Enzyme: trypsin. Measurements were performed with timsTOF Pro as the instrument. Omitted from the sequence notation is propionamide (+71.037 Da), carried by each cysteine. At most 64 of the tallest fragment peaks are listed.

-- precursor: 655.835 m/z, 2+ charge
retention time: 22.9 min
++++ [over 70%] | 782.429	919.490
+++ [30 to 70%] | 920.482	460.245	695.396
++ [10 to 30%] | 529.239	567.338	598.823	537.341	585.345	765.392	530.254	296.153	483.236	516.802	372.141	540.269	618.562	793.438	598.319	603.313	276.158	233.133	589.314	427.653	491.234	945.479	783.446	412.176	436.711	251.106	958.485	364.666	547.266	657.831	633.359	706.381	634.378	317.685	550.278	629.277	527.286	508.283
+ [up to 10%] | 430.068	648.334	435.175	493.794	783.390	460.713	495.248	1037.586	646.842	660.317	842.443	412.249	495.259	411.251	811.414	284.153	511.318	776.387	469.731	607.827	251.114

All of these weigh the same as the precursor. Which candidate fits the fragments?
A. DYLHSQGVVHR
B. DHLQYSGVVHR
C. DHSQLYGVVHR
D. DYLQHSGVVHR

Answer: A
Matched fragment ions of the b and y series: 8 for A, 4 for B, 3 for C and 5 for D.

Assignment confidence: almost certain, 99%
Fragment annotation: y7 at 782.43, y8 at 919.49, y8²⁺ at 460.25, y6 at 695.40, b4 at 529.24, y5 at 567.34, y7-NH3 at 765.39, y10²⁺ at 598.32, y10-H2O²⁺ at 589.31, a2 at 251.11, y9-NH3²⁺ at 508.28, y3 at 411.25